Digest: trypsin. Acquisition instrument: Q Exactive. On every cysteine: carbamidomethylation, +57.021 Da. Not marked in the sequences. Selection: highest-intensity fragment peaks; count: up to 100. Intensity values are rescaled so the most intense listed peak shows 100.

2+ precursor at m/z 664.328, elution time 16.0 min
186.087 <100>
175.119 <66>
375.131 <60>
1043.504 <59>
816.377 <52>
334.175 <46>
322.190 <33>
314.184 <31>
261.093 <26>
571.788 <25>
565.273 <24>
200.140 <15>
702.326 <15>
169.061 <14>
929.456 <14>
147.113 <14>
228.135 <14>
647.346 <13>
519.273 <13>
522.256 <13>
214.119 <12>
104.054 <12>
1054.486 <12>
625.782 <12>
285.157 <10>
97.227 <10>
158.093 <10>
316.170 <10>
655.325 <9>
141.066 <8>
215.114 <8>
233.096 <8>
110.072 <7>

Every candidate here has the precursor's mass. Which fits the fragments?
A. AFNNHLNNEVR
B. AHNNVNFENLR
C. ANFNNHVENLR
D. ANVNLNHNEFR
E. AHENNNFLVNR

It is D, ANVNLNHNEFR.

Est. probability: 99%
Fragment matches: 110.072 (Imm-H), 158.093 (a2), 169.061 (b2-NH3), 175.119 (y1), 186.087 (b2), 200.140 (int NL-CO), 214.119 (int NV), 228.135 (int NL), 285.157 (b3), 322.190 (y2), 522.256 (y8^2+), 565.273 (y4), 571.788 (y9^2+), 655.325 (precursor-H2O^2+), 702.326 (y5), 816.377 (y6), 929.456 (y7), 1043.504 (y8)